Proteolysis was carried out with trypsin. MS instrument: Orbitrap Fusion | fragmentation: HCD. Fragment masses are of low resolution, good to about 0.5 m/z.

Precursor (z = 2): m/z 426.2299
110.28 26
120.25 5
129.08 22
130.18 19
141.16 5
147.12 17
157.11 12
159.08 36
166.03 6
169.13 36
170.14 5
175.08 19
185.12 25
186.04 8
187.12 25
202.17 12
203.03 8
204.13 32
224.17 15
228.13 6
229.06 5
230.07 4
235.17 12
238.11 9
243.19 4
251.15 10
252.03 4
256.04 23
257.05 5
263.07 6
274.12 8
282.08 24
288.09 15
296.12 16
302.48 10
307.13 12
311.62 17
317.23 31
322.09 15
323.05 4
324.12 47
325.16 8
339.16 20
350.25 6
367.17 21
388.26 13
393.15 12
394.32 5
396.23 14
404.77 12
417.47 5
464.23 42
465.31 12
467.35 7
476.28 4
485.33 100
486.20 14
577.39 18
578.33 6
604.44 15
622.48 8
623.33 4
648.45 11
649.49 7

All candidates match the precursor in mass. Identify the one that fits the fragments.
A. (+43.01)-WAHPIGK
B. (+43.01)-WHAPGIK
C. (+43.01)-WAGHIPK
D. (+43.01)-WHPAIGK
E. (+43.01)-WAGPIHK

Choose D, (+43.01)-WHPAIGK. The counts of b and y ions that match are 8 for A, 8 for B, 4 for C, 13 for D and 4 for E.

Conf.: highly likely, 90%
Ion assignments: 129.08 y1-H2O | 147.12 y1 | 159.08 immonium W | 187.12 y2-NH3 | 202.17 a1 | 204.13 y2 | 230.07 b1 | 243.19 y5 2+ | 317.23 y3 | 339.16 a2 | 367.17 b2 | 388.26 y4 | 464.23 b3 | 465.31 b3 isotope | 467.35 y5-H2O | 485.33 y5 | 486.20 y5 isotope | 622.48 y6 | 648.45 b5